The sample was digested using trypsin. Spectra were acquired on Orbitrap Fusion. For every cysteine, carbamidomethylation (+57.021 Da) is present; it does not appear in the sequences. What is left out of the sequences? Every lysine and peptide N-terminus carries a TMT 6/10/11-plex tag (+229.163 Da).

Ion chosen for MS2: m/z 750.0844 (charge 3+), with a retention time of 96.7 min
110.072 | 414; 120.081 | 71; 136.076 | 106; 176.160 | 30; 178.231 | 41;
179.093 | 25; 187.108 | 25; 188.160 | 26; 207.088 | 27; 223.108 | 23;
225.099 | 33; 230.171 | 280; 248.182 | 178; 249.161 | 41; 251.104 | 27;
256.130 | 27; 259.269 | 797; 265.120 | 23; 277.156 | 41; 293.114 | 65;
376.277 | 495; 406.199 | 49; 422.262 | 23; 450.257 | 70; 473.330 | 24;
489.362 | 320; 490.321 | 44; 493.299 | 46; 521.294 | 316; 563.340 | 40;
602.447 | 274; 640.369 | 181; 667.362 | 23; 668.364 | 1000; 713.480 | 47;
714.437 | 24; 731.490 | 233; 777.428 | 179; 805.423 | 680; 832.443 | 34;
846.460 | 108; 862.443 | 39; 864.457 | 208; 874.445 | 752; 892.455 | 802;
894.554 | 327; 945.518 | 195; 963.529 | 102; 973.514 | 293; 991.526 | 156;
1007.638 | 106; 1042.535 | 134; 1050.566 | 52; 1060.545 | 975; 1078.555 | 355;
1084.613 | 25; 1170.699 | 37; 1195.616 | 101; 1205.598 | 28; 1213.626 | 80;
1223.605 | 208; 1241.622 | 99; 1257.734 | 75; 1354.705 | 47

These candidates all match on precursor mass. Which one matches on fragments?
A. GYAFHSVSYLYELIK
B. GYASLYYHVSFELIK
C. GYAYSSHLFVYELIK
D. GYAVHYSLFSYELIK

The answer is A, GYAFHSVSYLYELIK. The b and y ions that match come to 17 for A, 6 for B, 8 for C and 8 for D.

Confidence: very strong
Fragment assignments: 110.072 imm(H) | 120.081 imm(F) | 136.076 imm(Y) | 187.108 internal SV | 207.088 internal HS-H2O | 223.108 internal SY-CO | 225.099 internal HS | 230.171 whole tag | 249.161 internal YL-CO | 251.104 internal SY | 265.120 internal YE-CO | 277.156 internal YL | 293.114 internal YE | 376.277 y1+ | 406.199 internal LYE | 422.262 a2+ | 450.257 b2+ | 489.362 y2+ | 493.299 a3+ | 521.294 b3+ | 602.447 y3+ | 640.369 a4+ | 668.364 b4+ | 713.480 y4-H2O+ | 731.490 y4+ | 777.428 a5+ | 805.423 b5+ | 864.457 a6+ | 874.445 b6-H2O+ | 892.455 b6+ | 894.554 y5+ | 963.529 a7+ | 973.514 b7-H2O+ | 991.526 b7+ | 1007.638 y6+ | 1050.566 a8+ | 1060.545 b8-H2O+ | 1078.555 b8+ | 1170.699 y7+ | 1213.626 a9+ | 1223.605 b9-H2O+ | 1241.622 b9+ | 1257.734 y8+ | 1354.705 b10+